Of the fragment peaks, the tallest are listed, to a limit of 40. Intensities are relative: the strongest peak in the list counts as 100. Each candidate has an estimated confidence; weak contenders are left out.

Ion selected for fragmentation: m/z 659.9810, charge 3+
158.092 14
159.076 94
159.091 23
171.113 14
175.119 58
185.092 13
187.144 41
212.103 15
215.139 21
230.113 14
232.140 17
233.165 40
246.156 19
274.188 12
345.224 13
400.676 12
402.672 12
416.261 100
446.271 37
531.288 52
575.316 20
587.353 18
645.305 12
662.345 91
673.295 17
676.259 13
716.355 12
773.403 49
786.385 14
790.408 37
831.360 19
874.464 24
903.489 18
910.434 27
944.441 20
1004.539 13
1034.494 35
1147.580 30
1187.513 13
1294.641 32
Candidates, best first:
#1 SAADTTHFLC(cam)TIEDGIAR | 99%
Modifications: carbamidomethylation on C10; Calculated monoisotopic mass: 1976.9262 Da; Precursor error: -2.5 ppm; Protein match: Enoyl-CoA hydratase/isomerase family protein (SPOA0404, Q5LKH7); Precursor neutral mass: 1976.921 Da; Residues the ladder does not order: S1-A2, D4-T6, T11-E13, G15-I16
Explained peaks:
158.09: y1-NH3
159.08: b2
171.11: internal-GI
175.12: y1
187.14: internal-TI-CO
212.10: b3-H2O
215.14: internal-TI
230.11: b3
246.16: y2
416.26: y4
531.29: y5
716.36: y12^2+
831.36: b8
874.46: y8
910.43: y16^2+
944.44: b9
1034.49: y9
1147.58: y10
1187.51: b11-H2O
1294.64: y11

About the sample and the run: Species listed for the study: Alteromonas macleodii and Ruegeria pomeroyi DSS-3. Cleavage enzyme: trypsin. Instrument | Orbitrap Fusion.